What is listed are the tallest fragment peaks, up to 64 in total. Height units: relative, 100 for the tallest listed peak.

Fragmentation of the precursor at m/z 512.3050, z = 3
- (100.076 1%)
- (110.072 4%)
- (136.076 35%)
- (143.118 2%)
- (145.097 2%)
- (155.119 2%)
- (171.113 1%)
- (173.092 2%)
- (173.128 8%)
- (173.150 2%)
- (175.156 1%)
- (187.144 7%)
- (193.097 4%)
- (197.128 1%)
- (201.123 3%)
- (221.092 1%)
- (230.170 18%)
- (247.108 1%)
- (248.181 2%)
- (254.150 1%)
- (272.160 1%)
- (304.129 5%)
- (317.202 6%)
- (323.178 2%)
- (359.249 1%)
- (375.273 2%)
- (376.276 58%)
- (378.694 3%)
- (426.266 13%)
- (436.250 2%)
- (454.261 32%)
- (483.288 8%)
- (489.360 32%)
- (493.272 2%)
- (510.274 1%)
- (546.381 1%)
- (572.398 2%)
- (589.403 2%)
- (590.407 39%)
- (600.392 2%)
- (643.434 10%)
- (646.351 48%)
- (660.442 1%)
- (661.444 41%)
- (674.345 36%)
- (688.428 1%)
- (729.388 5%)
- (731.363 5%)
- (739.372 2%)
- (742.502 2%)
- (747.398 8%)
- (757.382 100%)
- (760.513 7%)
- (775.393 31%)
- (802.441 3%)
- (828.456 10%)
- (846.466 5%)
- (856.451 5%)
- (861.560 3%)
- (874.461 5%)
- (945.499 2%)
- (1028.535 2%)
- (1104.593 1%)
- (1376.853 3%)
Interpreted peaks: 757.38: b5-H2O, 376.28: y1, 646.35: a4, 661.44: y4, 590.41: y3, 674.35: b4, 136.08: Y immonium, 454.26: b2, 489.36: y2, 775.39: b5, 230.17: whole tag, 426.27: a2, 643.43: y4-H2O, 173.13: internal-TV-CO, 747.40: a5, 483.29: a3, 760.51: y5, 317.20: b1, 874.46: b6, 846.47: a6, 856.45: b6-H2O, 110.07: H immonium, 193.10: internal-GY-CO, 201.12: internal-TV, 861.56: y6, 1028.54: b8-H2O, 945.50: b7, 572.40: y3-H2O, 173.09: internal-AT, 436.25: b2-H2O, 742.50: y5-H2O, 145.10: internal-AT-CO, 143.12: internal-VA-CO, 493.27: b3-H2O, 221.09: internal-GY, 171.11: internal-VA, 359.25: y1-NH3, 272.16: internal-TVA, 254.15: internal-TVA-H2O
Peptide: (tmt)-SHGYTVATIK(tmt), probability 0.99
Formula: C64[13C]8H117N15[15N]2O19 | Calculated monoisotopic mass: 1533.8921 Da | Cleavages seen: 8 of 9 | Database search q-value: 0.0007 | Organism: Staphylococcus aureus | Precursor neutral mass: 1533.893 Da | Stretches of unproven order: G3-Y4

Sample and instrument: The sample is from Staphylococcus aureus. The sample: tmt mix: ticagrelor doses and temperatures (2D thermal proteome profiling). enzyme=trypsin. Analysis was carried out on Q Exactive.